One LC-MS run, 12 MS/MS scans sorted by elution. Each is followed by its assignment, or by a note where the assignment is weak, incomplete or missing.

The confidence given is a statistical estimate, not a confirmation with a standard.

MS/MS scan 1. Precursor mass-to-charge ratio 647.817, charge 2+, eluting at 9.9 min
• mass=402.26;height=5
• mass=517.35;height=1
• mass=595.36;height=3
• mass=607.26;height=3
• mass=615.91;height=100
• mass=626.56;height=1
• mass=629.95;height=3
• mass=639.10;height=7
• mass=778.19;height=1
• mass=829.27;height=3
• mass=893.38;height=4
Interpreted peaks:
* 402.26 = y3+ +LNR
* 893.38 = b6+
* 639.10 = p-H2O++
Peptide call: [TMT6plex]-M[Oxidation]SNAEDLNR (confidence 90%)
Bonds covered: 1 of 8
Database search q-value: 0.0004
Protein: MAU2 chromatid cohesion factor homolog (MAU2, Q9Y6X3)

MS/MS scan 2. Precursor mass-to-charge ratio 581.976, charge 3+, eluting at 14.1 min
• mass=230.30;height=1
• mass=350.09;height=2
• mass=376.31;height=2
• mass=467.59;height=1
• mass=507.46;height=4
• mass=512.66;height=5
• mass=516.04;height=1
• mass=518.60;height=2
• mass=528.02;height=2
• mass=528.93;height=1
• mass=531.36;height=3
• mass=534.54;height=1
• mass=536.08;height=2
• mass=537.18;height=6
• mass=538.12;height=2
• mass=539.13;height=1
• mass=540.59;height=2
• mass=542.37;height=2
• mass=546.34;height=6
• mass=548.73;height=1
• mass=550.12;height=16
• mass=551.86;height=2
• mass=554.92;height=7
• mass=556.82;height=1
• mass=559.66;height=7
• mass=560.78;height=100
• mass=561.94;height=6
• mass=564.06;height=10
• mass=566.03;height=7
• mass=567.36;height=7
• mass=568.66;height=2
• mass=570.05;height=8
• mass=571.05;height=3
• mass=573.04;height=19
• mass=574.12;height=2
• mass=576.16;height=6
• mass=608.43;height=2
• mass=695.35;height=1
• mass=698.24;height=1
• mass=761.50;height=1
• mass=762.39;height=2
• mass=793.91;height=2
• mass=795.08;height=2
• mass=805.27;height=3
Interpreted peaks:
* 376.31 = y1+ +K[TMT6plex]
* 507.46 = y2+ +M
* 537.18 = y8++
* 567.36 = b3-NH3+
* 576.16 = p-H2O+++
Peptide call: [TMT6plex]-RTPSSGM[Oxidation]SSTMK[TMT6plex] (confidence 90%)
Bonds covered: 3 of 11
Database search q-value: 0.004
Protein: E3 ubiquitin-protein ligase UBR4 (UBR4, Q5T4S7)

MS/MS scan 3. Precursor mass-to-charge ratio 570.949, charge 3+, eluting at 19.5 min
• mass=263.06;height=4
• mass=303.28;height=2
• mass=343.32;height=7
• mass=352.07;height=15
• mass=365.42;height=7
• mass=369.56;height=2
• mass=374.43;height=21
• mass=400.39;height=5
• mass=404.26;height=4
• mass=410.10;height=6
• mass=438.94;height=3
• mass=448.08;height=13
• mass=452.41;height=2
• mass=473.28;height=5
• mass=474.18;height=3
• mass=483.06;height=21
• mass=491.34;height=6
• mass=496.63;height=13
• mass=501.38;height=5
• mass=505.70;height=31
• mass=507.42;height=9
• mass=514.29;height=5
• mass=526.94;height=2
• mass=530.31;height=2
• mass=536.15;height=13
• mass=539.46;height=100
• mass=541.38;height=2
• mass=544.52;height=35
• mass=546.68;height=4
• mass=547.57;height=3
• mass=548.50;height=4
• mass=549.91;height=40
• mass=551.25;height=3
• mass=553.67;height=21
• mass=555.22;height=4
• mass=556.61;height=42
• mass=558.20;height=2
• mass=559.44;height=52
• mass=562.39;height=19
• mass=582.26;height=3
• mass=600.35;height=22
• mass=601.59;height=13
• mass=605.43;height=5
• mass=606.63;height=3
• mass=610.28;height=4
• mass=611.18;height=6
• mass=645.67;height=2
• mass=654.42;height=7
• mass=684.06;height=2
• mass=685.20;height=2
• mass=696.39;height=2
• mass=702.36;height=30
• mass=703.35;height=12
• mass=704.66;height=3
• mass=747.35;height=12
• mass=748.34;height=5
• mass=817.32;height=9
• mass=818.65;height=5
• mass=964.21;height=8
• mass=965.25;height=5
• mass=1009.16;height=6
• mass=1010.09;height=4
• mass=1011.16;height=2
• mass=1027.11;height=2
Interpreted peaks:
* 404.26 = y3+ +TQR
* 491.34 = y4+ +S
* 702.36 = y6+ +PN
* 352.07 = y6++
* 817.32 = y7+ +D
* 483.06 = y8++ +M[Oxidation]
* 556.61 = y9++ +M[Oxidation]
* 501.38 = b3+ +[TMT6plex]-AVT
* 600.35 = b4+ +V
* 747.35 = b5+ +M[Oxidation]
* 374.43 = b5++
* 448.08 = b6++ +M[Oxidation]
* 505.70 = b7++ +D
* 553.67 = b8++ +P
* 496.63 = b7-H2O++ or b7-NH3++
* 703.35 = y6+ iso1
* 748.34 = b5+ iso1
Peptide call: [TMT6plex]-AVTVM[Oxidation]M[Oxidation]DPNSTQR (confidence 99%)
Bonds covered: 8 of 12
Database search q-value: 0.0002
Protein: Exportin-5 (XPO5, Q9HAV4)

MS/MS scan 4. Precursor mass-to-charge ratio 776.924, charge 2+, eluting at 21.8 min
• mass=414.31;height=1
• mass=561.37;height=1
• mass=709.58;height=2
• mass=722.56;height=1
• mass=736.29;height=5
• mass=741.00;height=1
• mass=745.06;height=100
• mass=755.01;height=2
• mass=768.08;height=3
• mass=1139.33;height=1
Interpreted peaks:
* 561.37 = y3+ +NAK[TMT6plex]
* 414.31 = b2+ +[TMT6plex]-AL
* 768.08 = p-H2O++
Peptide call: [TMT6plex]-ALSM[Oxidation]NTENAK[TMT6plex] (confidence 60%)

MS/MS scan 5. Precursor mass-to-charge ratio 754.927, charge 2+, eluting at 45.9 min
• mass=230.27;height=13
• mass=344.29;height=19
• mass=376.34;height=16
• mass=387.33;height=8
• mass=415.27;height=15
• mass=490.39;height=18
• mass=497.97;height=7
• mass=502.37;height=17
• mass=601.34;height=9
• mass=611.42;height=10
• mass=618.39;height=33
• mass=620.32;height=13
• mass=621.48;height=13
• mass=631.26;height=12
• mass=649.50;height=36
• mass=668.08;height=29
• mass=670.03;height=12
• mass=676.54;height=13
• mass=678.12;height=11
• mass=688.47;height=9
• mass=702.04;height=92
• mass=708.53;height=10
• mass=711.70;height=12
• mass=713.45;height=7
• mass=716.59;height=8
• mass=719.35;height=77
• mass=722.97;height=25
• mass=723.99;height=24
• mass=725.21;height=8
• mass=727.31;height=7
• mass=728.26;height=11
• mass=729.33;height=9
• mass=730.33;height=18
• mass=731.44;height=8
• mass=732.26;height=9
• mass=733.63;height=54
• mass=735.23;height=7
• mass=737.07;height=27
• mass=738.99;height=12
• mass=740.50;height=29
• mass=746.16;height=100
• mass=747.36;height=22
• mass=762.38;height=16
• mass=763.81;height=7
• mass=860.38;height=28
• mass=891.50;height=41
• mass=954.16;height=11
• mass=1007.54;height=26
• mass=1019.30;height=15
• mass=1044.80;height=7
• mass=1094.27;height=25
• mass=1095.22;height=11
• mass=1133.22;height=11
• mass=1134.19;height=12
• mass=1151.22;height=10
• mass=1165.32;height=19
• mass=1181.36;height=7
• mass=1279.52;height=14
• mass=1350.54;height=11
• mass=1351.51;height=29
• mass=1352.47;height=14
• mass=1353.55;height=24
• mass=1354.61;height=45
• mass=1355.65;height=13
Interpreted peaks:
* 376.34 = y1+ +K[TMT6plex]
* 490.39 = y2+ +N
* 618.39 = y3+ +Q
* 860.38 = y5+ +LE
* 1007.54 = y6+ +F
* 344.29 = b1+ +[TMT6plex]-N
* 415.27 = b2+ +A
* 502.37 = b3+ +S
* 649.50 = b4+ +F
* 762.38 = b5+ +L
* 891.50 = b6+ +E
* 601.34 = y3-NH3+
* 730.33 = y4-NH3+
* 631.26 = b4-H2O+
* 387.33 = a2+
* 746.16 = p-H2O++
* 731.44 = y4-NH3+ iso1
Peptide call: [TMT6plex]-NASFLEQNK[TMT6plex] (confidence 99%)
Bonds covered: 8 of 8
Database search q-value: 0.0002
Protein: Isoform 3 of Microtubule-associated protein 4 (MAP4, P27816-3)

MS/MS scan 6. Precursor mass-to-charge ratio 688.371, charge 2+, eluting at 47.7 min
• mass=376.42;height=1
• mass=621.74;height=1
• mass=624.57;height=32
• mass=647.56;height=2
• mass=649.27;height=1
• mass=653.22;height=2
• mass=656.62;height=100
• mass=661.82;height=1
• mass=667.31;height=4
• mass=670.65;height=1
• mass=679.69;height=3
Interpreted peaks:
* 653.22 = b3+ +[TMT6plex]-FM[Oxidation]E
Peptide call: [TMT6plex]-FM[Oxidation]EM[Oxidation]LSK[TMT6plex] (confidence 90%)
Bonds covered: 1 of 6
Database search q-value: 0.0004
Protein: AP-1 complex subunit beta-1 (AP1B1, Q10567)

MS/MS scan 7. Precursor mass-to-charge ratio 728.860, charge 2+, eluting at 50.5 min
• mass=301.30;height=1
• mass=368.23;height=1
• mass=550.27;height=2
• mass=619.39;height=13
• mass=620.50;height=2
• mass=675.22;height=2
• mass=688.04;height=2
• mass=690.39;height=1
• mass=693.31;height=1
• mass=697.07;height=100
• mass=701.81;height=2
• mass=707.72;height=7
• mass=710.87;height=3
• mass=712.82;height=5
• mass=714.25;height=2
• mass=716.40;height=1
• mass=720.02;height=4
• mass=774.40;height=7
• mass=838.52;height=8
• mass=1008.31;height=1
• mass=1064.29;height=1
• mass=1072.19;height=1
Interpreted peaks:
* 619.39 = y5+
* 838.52 = b5+
* 720.02 = p-H2O++
* 620.50 = y5+ iso1
Peptide call: [TMT6plex]-VM[Oxidation]SC[Carbamidomethyl]DSFPIR (confidence 60%)

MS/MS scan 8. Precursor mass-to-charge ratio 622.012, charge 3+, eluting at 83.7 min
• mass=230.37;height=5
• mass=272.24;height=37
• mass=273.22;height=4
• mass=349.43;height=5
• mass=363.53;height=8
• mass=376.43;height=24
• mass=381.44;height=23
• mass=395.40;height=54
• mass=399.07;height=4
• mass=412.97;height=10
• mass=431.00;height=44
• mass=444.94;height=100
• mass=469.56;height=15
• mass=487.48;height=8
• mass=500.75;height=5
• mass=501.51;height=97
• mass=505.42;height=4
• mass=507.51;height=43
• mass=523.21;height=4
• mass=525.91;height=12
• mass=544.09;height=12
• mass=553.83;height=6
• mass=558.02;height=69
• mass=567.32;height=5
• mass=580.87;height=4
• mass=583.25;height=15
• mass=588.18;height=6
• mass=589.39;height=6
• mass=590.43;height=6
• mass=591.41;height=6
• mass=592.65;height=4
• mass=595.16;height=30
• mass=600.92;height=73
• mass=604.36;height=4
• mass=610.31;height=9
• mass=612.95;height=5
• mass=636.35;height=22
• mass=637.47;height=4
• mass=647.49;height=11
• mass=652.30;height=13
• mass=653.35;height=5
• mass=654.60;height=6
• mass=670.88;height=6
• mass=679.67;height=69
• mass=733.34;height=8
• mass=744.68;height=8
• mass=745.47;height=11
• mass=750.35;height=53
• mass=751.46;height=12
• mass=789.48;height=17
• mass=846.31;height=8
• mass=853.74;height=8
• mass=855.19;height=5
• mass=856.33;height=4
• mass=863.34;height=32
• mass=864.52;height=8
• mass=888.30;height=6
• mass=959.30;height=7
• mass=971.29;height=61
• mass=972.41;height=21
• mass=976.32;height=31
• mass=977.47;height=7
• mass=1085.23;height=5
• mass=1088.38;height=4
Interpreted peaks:
* 376.43 = y1+ +K[TMT6plex]
* 507.51 = y2+ +M
* 636.35 = y3+ +E
* 750.35 = y4+ +N
* 863.34 = y5+ +L
* 976.32 = y6+ +L
* 505.42 = b2+ +[TMT6plex]-FQ
* 652.30 = b3+ +M[Oxidation]
* 789.48 = b4+ +H
* 395.40 = b4++
* 888.30 = b5+ +V
* 444.94 = b5++
* 501.51 = b6++ +L
* 558.02 = b7++ +L
* 679.67 = b9++ +NE
* 733.34 = y4-NH3+
* 637.47 = y3+ iso1
* 653.35 = b3+ iso1
* 751.46 = y4+ iso1
* 864.52 = y5+ iso1
* 977.47 = y6+ iso1
Peptide call: [TMT6plex]-FQM[Oxidation]HVLLNEMK[TMT6plex] (confidence 99%)
Bonds covered: 9 of 10
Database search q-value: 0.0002
Protein: AMP deaminase 2 (AMPD2, Q01433)

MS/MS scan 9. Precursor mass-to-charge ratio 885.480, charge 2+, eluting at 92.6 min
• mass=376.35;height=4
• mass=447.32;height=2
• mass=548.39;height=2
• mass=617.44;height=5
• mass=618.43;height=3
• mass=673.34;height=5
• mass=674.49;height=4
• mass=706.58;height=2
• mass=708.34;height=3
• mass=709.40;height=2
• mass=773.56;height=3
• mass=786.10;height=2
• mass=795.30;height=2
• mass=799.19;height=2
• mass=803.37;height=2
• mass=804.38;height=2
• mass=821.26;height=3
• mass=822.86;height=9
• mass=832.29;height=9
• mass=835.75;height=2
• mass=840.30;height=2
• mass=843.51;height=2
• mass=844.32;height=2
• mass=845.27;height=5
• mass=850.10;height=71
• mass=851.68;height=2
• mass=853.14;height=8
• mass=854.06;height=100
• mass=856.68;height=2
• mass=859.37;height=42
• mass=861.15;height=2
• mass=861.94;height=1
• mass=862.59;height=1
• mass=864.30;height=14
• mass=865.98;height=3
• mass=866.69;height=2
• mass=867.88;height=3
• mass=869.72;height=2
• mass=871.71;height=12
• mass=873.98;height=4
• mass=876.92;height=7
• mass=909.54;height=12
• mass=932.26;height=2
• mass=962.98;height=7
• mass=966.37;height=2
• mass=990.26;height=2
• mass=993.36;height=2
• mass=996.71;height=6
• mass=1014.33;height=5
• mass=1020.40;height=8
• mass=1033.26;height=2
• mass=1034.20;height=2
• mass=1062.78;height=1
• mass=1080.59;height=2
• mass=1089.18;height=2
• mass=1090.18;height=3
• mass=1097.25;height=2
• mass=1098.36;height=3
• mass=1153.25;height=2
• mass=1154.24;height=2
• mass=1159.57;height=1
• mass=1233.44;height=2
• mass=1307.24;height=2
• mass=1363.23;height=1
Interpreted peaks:
* 376.35 = y1+ +K[TMT6plex]
* 617.44 = y3+ +LQ
* 673.34 = b4+
* 1020.40 = b7-H2O+
Peptide call: [TMT6plex]-QSIDFM[Oxidation]ADLQK[TMT6plex] (confidence 90%)
Bonds covered: 3 of 10
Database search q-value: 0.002
Protein: Bromodomain-containing protein 7 (BRD7, Q9NPI1)

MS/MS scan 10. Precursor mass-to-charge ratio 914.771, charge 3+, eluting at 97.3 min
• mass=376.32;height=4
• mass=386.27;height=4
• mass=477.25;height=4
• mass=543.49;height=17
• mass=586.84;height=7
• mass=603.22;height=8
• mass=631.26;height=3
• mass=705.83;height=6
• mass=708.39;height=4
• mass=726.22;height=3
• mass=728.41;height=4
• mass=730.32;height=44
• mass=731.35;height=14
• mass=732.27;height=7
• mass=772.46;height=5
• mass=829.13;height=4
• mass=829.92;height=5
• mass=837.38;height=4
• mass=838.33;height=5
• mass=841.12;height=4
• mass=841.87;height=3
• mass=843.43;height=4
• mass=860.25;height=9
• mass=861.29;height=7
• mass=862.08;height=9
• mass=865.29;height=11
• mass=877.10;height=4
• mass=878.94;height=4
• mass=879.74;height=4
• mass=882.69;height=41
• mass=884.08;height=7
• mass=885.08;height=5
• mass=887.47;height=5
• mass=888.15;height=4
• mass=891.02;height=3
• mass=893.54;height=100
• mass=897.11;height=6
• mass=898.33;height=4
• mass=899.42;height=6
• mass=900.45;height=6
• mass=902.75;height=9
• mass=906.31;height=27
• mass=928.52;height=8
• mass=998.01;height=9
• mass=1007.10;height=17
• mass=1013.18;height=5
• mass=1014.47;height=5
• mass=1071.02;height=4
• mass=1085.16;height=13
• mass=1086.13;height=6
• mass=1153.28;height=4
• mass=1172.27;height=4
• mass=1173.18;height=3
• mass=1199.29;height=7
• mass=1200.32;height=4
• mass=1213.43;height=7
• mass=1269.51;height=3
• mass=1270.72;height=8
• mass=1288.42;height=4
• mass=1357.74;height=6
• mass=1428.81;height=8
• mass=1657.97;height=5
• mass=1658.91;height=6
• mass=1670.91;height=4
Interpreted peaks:
* 386.27 = y4+
* 603.22 = y6+ +GC[Carbamidomethyl]
* 860.25 = y8+ +QE
* 543.49 = y11++ +PGA
* 1172.27 = y12+ +S
* 586.84 = y12++
* 708.39 = y14++ +QD
* 772.46 = y15++ +Q
* 865.29 = y17++ +SV
* 1007.10 = y19++ +PW
* 631.26 = b3+ +[TMT6plex]-C[Carbamidomethyl]QL
* 730.32 = b4+ +V
* 906.31 = b14++
* 998.01 = y19-H2O++
* 731.35 = b4+ iso1
* 1173.18 = y12+ iso1
Peptide call: [TMT6plex]-C[Carbamidomethyl]QLVPWSVQQDSPGAQEGC[Carbamidomethyl]GPGR (confidence 99%)
Bonds covered: 11 of 22
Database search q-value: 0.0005
Protein: Thrombospondin type-1 domain-containing protein 7A (THSD7A, Q9UPZ6)

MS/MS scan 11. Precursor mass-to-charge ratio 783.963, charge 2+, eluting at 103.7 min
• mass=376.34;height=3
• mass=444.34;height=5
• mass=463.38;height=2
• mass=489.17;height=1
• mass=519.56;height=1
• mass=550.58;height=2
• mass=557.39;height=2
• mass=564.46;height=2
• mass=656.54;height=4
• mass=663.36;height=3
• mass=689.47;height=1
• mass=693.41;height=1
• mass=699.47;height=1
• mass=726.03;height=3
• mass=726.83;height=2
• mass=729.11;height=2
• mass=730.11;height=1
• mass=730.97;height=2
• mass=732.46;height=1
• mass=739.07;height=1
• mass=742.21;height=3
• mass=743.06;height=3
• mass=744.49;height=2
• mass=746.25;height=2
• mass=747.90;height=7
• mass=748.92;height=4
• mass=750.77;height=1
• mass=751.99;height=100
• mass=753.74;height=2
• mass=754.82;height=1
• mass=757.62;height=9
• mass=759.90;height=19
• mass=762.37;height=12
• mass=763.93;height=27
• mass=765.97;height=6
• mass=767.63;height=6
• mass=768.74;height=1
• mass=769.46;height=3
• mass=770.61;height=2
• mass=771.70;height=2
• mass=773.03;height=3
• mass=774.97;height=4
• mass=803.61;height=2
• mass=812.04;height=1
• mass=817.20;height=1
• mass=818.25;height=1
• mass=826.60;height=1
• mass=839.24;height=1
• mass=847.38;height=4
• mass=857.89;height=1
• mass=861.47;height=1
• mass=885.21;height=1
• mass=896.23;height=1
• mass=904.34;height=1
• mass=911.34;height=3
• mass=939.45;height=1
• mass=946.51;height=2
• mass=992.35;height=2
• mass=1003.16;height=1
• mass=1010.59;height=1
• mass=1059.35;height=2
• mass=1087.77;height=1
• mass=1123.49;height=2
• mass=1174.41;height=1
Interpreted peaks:
* 376.34 = y1+ +K[TMT6plex]
* 564.46 = y3+ +TS
* 663.36 = y4+ +V
* 444.34 = b2+ +[TMT6plex]-VD
* 557.39 = b3+ +L
* 656.54 = b4+ +V
* 757.62 = b5+ +T
* 774.97 = p-H2O++
Peptide call: [TMT6plex]-VDLVTM[Oxidation]VTSK[TMT6plex] (confidence 90%)
Bonds covered: 7 of 9
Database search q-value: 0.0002
Protein: Glutamine-dependent NAD(+) synthetase (NADSYN1, Q6IA69)

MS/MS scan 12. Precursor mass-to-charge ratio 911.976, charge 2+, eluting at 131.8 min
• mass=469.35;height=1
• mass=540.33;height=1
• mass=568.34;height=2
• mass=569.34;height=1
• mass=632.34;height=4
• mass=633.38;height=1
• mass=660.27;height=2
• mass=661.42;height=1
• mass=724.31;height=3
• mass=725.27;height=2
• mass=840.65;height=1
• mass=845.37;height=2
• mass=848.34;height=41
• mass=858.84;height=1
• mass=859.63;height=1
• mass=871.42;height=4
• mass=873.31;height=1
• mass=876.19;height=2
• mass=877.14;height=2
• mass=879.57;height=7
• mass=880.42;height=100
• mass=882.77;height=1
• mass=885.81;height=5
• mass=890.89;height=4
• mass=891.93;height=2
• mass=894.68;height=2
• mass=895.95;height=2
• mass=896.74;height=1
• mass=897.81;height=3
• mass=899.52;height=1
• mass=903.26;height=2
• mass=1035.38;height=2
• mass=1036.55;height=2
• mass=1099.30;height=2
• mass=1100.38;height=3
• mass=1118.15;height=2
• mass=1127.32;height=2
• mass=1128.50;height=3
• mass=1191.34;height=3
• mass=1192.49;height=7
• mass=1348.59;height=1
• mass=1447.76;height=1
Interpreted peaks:
* 724.31 = y6+
* 632.34 = b4+
* 871.42 = b7+ +PAA
* 633.38 = b4+ iso1
Peptide call: [TMT6plex]-M[Oxidation]VGVPAALDMM[Oxidation]LTGR (confidence 30%); or [TMT6plex]-M[Oxidation]VGVPAALDM[Oxidation]MLTGR (confidence 30%)
The peaks do not settle the modification site.

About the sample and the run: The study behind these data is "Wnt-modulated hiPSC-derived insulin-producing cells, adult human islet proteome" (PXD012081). The sample was sourced from Homo sapiens. The study tests whether modulating Wnt signalling (WNT3A, WNT4, WNT5A, WNT5B, WNT5A plus WNT5B, or the tankyrase inhibitor G007-LK) helps hiPSC-derived stage 7 insulin-producing cells mature toward adult human islets. Cells from three hiPSC lines at stages S6, S7 day 7, S7 day 14 and Wnt-modulated S7 cells, together with pooled adult human islets, were compared by TMT 11-plex global proteomics. Each LC-MS run is one basic-pH fraction of a multiplexed pool, so each run holds all conditions. Sample conditions: run type: fraction series; material: hiPSC-derived pancreatic endocrine cells and adult pancreatic islets (mixed in TMT pool); extract: basic pH reversed-phase peptide fraction. Cleavage enzyme: trypsin. These are CID spectra acquired on Orbitrap Fusion. Fragment tolerance: 0.5 m/z.